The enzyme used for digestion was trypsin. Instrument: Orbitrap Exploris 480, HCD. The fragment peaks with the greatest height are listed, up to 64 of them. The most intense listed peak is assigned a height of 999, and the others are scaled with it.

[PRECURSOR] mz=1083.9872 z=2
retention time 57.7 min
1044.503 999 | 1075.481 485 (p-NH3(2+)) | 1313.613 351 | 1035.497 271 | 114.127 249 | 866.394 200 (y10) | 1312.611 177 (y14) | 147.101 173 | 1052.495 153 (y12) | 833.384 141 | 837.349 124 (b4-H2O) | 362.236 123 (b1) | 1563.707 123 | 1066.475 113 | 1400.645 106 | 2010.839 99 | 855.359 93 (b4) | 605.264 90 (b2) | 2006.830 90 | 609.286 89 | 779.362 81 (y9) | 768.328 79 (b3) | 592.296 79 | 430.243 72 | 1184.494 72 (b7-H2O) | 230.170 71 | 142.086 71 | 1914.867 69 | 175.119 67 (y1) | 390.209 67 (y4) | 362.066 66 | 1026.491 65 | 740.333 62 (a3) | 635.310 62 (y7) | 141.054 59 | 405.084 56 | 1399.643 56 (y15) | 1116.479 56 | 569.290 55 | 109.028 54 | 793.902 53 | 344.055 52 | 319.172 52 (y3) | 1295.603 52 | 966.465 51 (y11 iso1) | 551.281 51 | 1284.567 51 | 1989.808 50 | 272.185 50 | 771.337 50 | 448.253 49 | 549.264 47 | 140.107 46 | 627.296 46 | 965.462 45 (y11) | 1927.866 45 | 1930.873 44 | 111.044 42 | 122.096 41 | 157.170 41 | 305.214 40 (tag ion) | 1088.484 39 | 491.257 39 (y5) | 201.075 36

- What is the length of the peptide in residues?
  The peptide has 18 residues.

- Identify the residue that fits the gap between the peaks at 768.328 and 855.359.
  The spacing of 87.031 matches serine (S), whose residue mass is 87.032.

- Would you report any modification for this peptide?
  Yes, list a TMTpro tag on the N-terminus and phosphorylation on Y2.

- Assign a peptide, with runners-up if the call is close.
  (tmtpro)-GY(ph)YSPYSVSGSGSTAGSR
Match confidence: fairly confident

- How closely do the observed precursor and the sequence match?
  Using the theoretical m/z of 1083.9868, one obtains an error of +0.3 ppm.

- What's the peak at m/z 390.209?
  Ion: y4. m/z: 390.209. Corresponds to the last 4 residues (AGSR), charge 1+.